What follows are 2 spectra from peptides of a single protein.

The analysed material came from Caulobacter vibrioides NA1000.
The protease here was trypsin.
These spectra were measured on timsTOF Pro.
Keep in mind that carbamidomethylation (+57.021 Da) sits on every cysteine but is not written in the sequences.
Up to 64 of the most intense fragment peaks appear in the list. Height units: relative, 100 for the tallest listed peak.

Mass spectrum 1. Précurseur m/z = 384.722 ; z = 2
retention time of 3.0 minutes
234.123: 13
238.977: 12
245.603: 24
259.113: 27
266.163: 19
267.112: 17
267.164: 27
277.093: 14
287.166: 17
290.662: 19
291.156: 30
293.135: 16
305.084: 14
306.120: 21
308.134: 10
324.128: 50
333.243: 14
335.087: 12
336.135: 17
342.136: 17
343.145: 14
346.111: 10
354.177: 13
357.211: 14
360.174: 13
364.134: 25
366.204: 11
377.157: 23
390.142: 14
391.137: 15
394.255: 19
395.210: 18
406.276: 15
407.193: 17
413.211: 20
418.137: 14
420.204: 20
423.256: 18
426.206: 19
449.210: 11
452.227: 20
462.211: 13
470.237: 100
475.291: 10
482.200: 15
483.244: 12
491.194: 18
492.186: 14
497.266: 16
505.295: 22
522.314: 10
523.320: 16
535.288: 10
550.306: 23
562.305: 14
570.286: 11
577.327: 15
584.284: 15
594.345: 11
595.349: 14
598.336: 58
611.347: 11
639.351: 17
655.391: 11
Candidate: GLKGEHK - strong, 90%
Labelled peaks: y2-H2O 266.16 | y5-H2O++ 290.66 | y5-NH3++ 291.16 | int GEH-H2O 306.12 | int GEH 324.13 | y3-H2O 395.21 | y3 413.21 | y4-H2O 452.23 | y4 470.24 | y5 598.34

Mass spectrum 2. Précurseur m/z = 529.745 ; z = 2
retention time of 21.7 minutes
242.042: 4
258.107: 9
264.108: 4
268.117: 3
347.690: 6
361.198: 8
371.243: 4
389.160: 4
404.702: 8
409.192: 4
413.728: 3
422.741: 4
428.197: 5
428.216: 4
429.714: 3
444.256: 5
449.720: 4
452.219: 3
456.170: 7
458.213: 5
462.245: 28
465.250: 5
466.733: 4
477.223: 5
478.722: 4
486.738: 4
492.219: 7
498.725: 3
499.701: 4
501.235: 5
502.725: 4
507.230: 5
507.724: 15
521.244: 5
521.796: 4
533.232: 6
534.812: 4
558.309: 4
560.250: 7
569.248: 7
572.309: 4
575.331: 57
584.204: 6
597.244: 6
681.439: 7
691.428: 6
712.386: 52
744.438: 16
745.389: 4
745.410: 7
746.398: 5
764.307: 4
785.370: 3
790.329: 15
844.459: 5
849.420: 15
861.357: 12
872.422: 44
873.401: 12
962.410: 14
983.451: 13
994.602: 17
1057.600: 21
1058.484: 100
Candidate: GECHLTWR - very strong, 99%
Labelled peaks: y5-H2O++ 347.69 | y2 361.20 | y6-NH3++ 428.20 | y3 462.25 | y7++ 501.24 | y4-NH3 558.31 | a5 569.25 | y4 575.33 | b5 597.24 | y5 712.39 | y6 872.42 | y7-H2O 983.45 | prec 1058.48

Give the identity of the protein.
Error-prone DNA polymerase (dnaE2, B8H427).

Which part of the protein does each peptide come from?
GECHLTWR (106-113), GLKGEHK (897-903).

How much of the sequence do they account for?
15 of 1083 residues (1%).